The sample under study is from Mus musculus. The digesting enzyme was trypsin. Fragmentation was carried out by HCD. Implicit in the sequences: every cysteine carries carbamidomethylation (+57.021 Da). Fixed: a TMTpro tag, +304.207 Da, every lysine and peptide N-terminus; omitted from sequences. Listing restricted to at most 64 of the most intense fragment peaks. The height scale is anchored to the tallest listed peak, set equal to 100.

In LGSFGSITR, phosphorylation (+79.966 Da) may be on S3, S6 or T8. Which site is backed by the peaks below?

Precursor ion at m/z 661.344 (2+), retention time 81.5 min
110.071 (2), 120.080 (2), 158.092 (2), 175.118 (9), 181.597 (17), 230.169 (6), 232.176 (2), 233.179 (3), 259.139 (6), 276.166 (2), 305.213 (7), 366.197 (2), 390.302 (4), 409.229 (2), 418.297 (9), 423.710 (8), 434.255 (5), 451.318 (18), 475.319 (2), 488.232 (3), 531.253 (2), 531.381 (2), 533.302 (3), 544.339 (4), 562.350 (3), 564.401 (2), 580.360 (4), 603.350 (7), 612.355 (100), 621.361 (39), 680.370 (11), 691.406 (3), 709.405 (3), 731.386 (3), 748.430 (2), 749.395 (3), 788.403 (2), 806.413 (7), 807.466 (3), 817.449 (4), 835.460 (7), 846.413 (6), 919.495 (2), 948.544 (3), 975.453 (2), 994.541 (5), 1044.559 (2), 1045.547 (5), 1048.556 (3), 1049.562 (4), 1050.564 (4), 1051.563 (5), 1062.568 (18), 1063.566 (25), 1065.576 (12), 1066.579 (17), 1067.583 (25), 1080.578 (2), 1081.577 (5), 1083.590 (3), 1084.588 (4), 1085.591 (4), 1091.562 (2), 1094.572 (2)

What is seen for y5 at 533.302, y6 at 680.370 and b5 at 846.413 fits S3 and does not fit S6. There is a fit between y5 at 533.302, y6 at 680.370 and b5 at 846.413 and S3, and none between y5 at 533.302, y6 at 680.370 and b5 at 846.413 and T8. Answer: S3 (LGS[Phospho]FGSITR).

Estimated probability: 99%
Assigned peaks:
120.080  F immonium
158.092  y1-NH3
175.118  y1
259.139  y2-NH3
276.166  y2
305.213  whole tag
390.302  a1
418.297  b1
475.319  b2
533.302  y5
544.339  b3-H3PO4
612.355  p-H3PO4^2
680.370  y6
691.406  b4-H3PO4
748.430  b5-H3PO4
749.395  y7-H3PO4
806.413  y8-H3PO4
835.460  b6-H3PO4
846.413  b5
948.544  b7-H3PO4